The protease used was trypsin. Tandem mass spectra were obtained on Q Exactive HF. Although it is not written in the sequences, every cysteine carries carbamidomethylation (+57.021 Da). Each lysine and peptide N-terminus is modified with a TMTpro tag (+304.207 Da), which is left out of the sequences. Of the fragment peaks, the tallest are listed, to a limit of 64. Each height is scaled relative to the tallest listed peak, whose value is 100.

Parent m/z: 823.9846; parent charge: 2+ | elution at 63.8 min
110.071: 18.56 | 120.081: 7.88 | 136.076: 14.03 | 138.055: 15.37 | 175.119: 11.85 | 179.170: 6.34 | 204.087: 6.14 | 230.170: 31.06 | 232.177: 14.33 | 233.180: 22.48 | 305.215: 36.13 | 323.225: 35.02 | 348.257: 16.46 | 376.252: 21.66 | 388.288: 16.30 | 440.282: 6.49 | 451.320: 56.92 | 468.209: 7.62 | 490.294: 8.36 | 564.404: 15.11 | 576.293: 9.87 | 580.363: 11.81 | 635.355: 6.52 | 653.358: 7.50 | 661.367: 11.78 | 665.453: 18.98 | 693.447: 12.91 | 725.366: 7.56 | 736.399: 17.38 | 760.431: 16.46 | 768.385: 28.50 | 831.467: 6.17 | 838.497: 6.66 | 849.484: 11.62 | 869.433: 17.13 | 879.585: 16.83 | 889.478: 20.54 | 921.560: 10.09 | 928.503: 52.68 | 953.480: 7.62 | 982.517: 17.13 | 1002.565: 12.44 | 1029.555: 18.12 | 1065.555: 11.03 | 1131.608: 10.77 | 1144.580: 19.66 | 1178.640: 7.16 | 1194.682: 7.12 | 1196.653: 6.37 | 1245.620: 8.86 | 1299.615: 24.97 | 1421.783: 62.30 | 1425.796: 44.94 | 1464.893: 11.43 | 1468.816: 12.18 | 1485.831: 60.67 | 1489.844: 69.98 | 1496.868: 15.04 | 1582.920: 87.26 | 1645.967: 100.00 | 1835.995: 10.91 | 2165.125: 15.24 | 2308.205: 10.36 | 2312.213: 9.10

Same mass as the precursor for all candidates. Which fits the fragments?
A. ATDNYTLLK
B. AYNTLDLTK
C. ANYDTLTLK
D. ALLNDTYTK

Final answer: C, ANYDTLTLK. b and y ion matches: 5 for A, 6 for B, 11 for C and 3 for D.

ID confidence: 99%
Interpreted peaks: immonium Y at 136.076 | intact tag at 305.215 | a1 at 348.257 | b1 at 376.252 | y1 at 451.320 | b2 at 490.294 | y2 at 564.404 | b3 at 653.358 | y3 at 665.453 | b4 at 768.385 | b5 at 869.433 | y5 at 879.585 | b6 at 982.517 | b7-H2O at 1065.555 | b8-H2O at 1178.640 | b8 at 1196.653